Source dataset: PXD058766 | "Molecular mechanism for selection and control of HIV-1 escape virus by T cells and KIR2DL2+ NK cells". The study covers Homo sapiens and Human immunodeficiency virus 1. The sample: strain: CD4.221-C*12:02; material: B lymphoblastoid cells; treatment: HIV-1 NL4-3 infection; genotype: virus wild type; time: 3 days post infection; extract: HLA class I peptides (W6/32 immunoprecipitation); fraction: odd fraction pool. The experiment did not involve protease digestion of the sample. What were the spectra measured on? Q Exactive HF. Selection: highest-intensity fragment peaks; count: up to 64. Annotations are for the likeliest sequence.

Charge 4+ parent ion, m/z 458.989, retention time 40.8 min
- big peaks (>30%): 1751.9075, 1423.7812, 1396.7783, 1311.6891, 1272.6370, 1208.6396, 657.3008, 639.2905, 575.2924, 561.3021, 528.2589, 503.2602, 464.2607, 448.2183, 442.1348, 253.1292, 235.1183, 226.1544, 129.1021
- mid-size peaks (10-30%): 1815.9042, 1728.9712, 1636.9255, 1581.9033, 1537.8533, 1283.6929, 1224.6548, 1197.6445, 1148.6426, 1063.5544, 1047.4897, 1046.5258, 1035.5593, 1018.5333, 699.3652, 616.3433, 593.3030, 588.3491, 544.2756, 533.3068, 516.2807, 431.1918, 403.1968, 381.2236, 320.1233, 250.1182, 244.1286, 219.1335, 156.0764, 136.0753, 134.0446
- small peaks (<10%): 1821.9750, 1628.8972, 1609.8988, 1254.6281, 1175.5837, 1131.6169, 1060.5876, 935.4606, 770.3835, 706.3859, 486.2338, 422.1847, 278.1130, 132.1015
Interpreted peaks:
imm Y	136.0753
y1	156.0764
y2-H2O	235.1183
b2	244.1286
y2	253.1292
internal DGF	320.1233
y3	381.2236
b4-NH3	431.1918
b4	448.2183
y4-CH4SO	464.2607
internal PKNY	503.2602
y4	528.2589
a5	533.3068
b5-NH3	544.2756
b5	561.3021
y5-CH4SO	593.3030
internal PKNYI	616.3433
y5-H2O	639.2905
y5	657.3008
y6-CH4SO	706.3859
y6	770.3835
a9	1035.5593
b9-NH3	1046.5258
y8	1047.4897
b9	1063.5544
y9	1175.5837
y10-CH4SO	1208.6396
y10-H2O	1254.6281
y10	1272.6370
Assignment: KDGFIPKNYIEM[Oxidation]KPH
Probability: 99%
Molecular formula: C84H129N21O23S | Theoretical neutral mass: 1831.9291 Da | Explained intensity: 53% | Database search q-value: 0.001 | Protein: Growth factor receptor-bound protein 2 (GRB2, P62993) | Location: 44-58 | Neutral mass: 1831.927 Da | Order taken from the database: K1-D2, G3-F4, N8-Y9